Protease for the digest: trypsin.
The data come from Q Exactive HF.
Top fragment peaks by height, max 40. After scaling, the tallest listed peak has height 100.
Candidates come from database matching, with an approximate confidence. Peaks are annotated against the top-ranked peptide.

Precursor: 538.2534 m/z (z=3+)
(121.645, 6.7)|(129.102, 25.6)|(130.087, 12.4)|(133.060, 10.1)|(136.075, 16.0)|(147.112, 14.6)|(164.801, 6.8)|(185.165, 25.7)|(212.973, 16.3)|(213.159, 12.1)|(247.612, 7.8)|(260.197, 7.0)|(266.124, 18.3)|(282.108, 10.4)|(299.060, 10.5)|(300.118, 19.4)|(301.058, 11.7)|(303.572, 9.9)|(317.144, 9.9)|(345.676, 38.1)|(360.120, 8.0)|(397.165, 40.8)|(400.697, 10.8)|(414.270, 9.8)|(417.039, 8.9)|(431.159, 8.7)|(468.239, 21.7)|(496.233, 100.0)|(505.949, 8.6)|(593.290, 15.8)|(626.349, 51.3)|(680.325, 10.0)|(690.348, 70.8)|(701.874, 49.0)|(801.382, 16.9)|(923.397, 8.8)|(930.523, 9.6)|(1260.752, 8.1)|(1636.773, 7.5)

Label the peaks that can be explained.
147.11 → y1 +K
260.20 → y2 +L
690.35 → y6
345.68 → y6++
266.12 → b3 +AGH
397.17 → b4 +M
496.23 → b5 +V
593.29 → b6 +P
680.33 → b7 +S
923.40 → b9 +DQ
129.10 → y1-H2O
130.09 → y1-NH3
414.27 → y4-CH4SO
626.35 → y6-CH4SO
801.38 → y7-NH3
400.70 → y7-H2O++
468.24 → a5
282.11 → internal PSD-H2O
300.12 → internal PSD
360.12 → internal PDM(ox)
431.16 → internal PDM(ox)A

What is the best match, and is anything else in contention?
AGHMVPSDQPDM(ox)ALK, 99%

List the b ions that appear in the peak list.
b3, b4, b5, b6, b7 and b9.

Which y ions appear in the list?
y1, y2 and y6.

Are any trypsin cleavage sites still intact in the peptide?
No.

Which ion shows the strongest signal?
m/z 496.233 represents b5, namely the first 5 residues (AGHMV), charge 1+.